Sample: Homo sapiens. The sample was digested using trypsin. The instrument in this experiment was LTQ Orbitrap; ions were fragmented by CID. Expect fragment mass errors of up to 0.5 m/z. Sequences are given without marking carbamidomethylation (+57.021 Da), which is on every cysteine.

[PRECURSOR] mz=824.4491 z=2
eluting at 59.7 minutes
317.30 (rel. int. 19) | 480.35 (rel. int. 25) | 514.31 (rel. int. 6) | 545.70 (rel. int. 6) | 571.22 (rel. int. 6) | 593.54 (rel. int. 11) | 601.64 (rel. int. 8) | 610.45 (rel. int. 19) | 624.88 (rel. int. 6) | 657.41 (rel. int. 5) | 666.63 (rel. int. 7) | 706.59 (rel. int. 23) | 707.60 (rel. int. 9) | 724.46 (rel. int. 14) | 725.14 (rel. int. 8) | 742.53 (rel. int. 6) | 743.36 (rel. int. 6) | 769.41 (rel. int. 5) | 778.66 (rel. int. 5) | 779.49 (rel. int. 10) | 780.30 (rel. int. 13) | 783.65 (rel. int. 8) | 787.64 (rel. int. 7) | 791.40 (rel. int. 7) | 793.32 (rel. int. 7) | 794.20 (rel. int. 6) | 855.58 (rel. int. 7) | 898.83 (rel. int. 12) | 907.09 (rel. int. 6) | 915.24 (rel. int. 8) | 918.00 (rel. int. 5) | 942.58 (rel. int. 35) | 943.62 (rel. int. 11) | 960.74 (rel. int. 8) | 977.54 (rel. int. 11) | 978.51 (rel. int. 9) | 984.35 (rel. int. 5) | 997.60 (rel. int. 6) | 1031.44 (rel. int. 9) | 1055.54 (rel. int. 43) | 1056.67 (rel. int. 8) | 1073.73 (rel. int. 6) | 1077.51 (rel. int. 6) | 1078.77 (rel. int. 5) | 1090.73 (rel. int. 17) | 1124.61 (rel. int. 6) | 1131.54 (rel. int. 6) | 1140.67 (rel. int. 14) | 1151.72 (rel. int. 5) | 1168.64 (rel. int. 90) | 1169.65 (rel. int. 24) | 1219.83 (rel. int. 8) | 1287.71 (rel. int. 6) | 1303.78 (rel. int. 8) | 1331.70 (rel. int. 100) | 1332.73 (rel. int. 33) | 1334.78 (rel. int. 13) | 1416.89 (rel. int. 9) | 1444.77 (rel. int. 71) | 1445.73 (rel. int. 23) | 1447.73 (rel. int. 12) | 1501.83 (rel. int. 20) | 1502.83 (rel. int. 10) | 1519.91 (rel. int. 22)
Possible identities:
  TVIDEIRDLLYIGK [99%]
Error: -24.7 ppm; Matched intensity: 74%; Bond coverage: 11 of 13; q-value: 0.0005; From protein: Complement factor B (CFB, P00751); Location: 400-413; Organism: Homo sapiens; Neutral mass: 1646.884 Da; Stretches of unproven order: T1-V2, R7-D8
Ions assigned:
y3	317.30
y4	480.35
y5	593.54
y10++	610.45
y6	706.59
y6 isotope	707.60
y12++	724.46
b8	942.58
b8 isotope	943.62
y8	977.54
y8 isotope	978.51
b9	1055.54
b9 isotope	1056.67
y9-NH3	1073.73
y9	1090.73
a10	1140.67
b10-NH3	1151.72
b10	1168.64
b10 isotope	1169.65
y10	1219.83
a11	1303.78
b11	1331.70
b11 isotope	1332.73
y11	1334.78
a12	1416.89
b12	1444.77
b12 isotope	1445.73
y12	1447.73
b13	1501.83
b13 isotope	1502.83